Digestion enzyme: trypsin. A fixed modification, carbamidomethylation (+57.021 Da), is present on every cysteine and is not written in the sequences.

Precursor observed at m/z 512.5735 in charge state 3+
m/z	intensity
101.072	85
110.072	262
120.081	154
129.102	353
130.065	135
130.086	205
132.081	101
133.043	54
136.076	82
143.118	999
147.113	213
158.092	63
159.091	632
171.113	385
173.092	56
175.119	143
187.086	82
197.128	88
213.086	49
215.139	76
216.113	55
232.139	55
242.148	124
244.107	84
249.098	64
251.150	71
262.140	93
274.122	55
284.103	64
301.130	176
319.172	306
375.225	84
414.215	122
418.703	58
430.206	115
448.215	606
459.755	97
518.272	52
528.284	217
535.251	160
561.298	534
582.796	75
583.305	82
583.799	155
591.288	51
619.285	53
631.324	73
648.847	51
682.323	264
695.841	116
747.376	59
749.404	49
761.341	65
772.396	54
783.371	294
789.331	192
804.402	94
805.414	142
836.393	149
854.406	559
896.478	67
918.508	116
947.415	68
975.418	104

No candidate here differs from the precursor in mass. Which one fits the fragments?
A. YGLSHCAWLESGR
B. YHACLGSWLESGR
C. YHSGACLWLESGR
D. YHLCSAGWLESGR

Candidate D, YHLCSAGWLESGR.

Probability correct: 0.99
Peak annotations:
175.119 y1
232.139 y2
319.172 y3
448.215 y4
561.298 y5
747.376 y6
804.402 y7
301.130 b2
414.215 b3
789.331 b7
975.418 b8
158.092 y1-17
430.206 y4-18
761.341 a7
947.415 a8
110.072 Imm-H
133.043 Imm-C(cam)
136.076 Imm-Y
159.091 Imm-W
Another precursor seems to contribute: GLATFCLDK/2 at m/z 512.76, with y1 147.113, b2 171.113, b3 242.148, y2 262.140, y3 375.225, y4 535.251, y5 682.323, y6 783.371, y7 854.406